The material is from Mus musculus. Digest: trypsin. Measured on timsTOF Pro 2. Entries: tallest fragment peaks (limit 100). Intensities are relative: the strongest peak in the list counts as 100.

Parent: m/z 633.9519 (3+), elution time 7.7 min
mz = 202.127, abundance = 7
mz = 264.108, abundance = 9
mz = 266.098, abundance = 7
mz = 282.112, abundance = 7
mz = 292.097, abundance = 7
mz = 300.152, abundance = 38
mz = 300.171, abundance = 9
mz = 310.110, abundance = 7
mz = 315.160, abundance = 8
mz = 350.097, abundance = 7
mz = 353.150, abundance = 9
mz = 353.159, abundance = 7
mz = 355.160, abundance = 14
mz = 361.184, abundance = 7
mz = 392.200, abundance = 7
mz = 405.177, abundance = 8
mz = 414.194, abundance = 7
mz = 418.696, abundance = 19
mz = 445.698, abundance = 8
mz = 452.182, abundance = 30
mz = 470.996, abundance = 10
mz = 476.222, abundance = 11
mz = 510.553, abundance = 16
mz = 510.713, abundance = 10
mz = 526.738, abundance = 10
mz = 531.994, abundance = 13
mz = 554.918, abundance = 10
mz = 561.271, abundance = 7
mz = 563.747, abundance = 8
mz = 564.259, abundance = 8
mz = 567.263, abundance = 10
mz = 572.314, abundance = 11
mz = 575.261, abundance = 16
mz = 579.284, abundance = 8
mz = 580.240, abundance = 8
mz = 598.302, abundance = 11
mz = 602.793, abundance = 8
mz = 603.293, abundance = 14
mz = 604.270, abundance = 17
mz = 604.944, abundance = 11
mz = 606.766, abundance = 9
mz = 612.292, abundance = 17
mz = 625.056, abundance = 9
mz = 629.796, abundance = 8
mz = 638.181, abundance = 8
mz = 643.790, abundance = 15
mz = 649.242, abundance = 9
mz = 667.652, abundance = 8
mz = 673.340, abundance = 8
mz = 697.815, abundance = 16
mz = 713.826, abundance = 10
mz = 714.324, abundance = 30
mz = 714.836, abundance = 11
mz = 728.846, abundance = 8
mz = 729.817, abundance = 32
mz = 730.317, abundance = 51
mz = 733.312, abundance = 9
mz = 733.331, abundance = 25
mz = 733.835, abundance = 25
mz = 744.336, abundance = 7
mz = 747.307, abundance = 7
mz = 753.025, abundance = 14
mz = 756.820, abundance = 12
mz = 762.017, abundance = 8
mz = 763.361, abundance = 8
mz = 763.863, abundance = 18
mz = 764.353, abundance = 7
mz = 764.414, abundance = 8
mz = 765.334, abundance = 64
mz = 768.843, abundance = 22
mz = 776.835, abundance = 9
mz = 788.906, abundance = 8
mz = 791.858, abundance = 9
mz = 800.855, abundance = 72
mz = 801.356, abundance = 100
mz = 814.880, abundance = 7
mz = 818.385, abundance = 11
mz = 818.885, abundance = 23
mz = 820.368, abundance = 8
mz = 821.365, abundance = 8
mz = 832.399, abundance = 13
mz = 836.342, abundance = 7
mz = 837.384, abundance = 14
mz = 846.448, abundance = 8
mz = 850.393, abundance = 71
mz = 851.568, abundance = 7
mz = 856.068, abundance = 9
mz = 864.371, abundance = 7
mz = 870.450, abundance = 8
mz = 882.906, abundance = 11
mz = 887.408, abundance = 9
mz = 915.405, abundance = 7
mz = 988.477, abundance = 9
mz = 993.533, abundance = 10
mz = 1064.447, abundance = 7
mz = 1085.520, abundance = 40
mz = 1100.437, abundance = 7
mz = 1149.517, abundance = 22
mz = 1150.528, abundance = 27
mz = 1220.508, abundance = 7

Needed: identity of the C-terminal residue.
It is arginine (R).

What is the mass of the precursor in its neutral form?
Subtract 1.00728 from the m/z and multiply the result by 3: 1898.834 Da.

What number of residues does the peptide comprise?
18 amino acid residues.

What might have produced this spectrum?
AEVAAGDHPTDAEM(+15.99)KGER 99%

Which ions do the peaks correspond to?
300.15 = b3; 361.18 = y3; 405.18 = int. EM(+15.99)K; 418.70 = y7++; 476.22 = y8++; 526.74 = y9++; 567.26 = y16+++; 572.31 = y5-CH4SO; 575.26 = y10++; 643.79 = y11++; 697.82 = y13-CH4SO++; 729.82 = y13++; 730.32 = y13++ iso1; 733.33 = b8-H2O; 756.82 = y14-NH3++; 765.33 = y14++; 791.86 = y15-H2O++; 800.86 = y15++; 801.36 = y15++ iso1; 818.39 = y7-H2O; 850.39 = y16++; 1064.45 = b11; 1085.52 = y10-CH4SO; 1149.52 = y10; 1150.53 = y10 iso1